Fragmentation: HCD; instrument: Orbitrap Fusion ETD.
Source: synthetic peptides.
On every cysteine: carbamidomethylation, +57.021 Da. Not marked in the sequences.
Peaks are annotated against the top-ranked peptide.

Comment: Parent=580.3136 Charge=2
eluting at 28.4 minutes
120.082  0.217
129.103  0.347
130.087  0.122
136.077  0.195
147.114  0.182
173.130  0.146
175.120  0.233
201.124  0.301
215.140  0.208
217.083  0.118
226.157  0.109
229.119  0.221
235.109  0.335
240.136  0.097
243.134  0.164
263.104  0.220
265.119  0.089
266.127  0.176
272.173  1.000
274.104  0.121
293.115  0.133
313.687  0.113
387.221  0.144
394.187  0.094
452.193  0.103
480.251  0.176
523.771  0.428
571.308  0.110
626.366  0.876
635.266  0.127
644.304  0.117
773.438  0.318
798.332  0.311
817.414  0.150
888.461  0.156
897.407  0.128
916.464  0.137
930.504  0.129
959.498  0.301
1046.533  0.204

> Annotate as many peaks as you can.
- y1, 175.120
- y2, 272.173
- y5, 626.366
- y5++, 313.687
- y6, 773.438
- y6++, 387.221
- y8, 959.498
- y8++, 480.251
- y9, 1046.533
- y9++, 523.771
- b2, 201.124
- b3-H2O, 240.136
- a2, 173.130
- prec-H2O++, 571.308
- PK internal, 226.157
- SGE internal, 274.104
- immonium F, 120.082

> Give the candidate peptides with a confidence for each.
  LSGEFPKEPR 0.99

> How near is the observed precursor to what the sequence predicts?
Calculation gives m/z 580.3089, hence an error of +8.0 ppm.